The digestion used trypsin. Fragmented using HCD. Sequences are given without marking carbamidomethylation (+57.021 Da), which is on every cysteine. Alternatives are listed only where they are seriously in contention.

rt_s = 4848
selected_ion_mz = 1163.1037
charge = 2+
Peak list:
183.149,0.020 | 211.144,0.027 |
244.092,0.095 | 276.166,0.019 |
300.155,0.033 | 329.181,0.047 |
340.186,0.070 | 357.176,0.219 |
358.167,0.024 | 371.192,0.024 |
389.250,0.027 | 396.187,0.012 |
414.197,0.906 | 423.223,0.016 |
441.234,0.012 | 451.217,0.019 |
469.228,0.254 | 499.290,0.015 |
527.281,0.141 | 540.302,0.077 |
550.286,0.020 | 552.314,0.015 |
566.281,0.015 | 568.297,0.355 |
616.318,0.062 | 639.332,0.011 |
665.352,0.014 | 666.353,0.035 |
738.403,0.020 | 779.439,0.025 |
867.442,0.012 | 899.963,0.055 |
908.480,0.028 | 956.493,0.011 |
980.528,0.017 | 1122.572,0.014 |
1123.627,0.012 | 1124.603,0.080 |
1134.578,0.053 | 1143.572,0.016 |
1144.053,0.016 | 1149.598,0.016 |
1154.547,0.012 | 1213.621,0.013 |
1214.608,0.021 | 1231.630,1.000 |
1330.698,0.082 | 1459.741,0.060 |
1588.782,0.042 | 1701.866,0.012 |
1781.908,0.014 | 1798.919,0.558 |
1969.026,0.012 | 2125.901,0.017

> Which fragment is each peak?
y2 (276.17), y3 (389.25), y4 (552.31), y5 (666.35), y6 (779.44), y7 (908.48), y9 (1134.58), y10 (1231.63), y10 2+ (616.32), y11 (1330.70), y12 (1459.74), y13 (1588.78), y14 (1701.87), y15 (1798.92), y15 2+ (899.96), y17 (1969.03), b2 (244.09), b3 (357.18), b4 (414.20), b5 (527.28), y10-H2O (1213.62), y10-NH3 (1214.61), b4-H2O (396.19), a3 (329.18), a5 (499.29), internal-IP-CO (183.15), internal-IP (211.14), internal-ELG (300.16), internal-PLE (340.19), internal-EVPP (423.22), internal-PLEE (469.23), internal-PPEEI (566.28), internal-PLEEV (568.30), internal-PLEEVP (665.35)

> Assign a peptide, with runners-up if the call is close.
(carb)-AELGIPLEEVPPEEINYLTR
Confidence: confident, 99%

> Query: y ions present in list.
y2, y3, y4, y5, y6, y7, y9, y10, y11, y12, y13, y14, y15 and y17.